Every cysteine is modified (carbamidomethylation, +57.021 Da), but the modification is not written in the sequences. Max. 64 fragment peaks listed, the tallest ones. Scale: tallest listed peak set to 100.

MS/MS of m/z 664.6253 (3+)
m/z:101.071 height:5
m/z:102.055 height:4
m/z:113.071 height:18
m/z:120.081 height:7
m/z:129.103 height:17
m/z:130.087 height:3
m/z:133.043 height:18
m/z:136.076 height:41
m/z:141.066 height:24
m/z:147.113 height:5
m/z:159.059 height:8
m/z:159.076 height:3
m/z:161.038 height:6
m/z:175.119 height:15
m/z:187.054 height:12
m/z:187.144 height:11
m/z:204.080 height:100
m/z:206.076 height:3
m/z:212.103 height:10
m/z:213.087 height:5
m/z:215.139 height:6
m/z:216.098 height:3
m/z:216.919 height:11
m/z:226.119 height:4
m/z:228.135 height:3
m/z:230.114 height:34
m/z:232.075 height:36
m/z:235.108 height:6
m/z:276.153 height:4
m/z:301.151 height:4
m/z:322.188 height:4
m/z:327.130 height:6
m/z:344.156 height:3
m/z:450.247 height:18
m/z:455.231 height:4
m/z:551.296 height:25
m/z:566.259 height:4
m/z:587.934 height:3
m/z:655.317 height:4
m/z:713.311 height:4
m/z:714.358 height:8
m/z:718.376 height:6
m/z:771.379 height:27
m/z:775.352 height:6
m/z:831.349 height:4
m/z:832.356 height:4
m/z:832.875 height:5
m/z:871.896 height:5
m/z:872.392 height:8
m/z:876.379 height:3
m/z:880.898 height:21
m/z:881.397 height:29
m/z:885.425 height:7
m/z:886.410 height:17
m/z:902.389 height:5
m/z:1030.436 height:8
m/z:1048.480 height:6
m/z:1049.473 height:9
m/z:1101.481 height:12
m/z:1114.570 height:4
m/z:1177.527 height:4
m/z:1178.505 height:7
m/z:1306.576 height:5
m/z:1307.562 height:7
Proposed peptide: CAPNNKEEYN(deam)GYTGAFR
Confidence: 90%
Lower-ranked matches: CAPNN(deam)KEEYNGYTGAFR - 5%
Modifications: deamidation on N10; Matched intensity: 68%; Cleavages seen: 12 of 16; Neutral mass: 1990.854 Da
Fragment assignments for the first candidate:
- 175.119: y1
- 322.188: y2
- 450.247: y4
- 551.296: y5
- 276.153: y5++
- 714.358: y6
- 771.379: y7
- 886.410: y8
- 1049.473: y9
- 1178.505: y10
- 1307.562: y11
- 775.352: y13++
- 880.898: y15++
- 232.075: b2
- 871.896: y15-H2O++
- 872.392: y15-NH3++
- 133.043: a1
- 204.080: a2
- 141.066: internal TG-H2O
- 159.076: internal TG
- 212.103: internal PN
- 230.114: internal TGA
- 102.055: immonium E
- 120.081: immonium F
- 136.076: immonium Y
- 881.397: y15++ isotope

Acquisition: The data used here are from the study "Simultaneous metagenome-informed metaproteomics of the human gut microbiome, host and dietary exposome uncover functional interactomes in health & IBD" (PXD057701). Species in the dataset: Homo sapiens and Mus musculus. The peptides come from proteins digested with trypsin. Ions fragmented via HCD.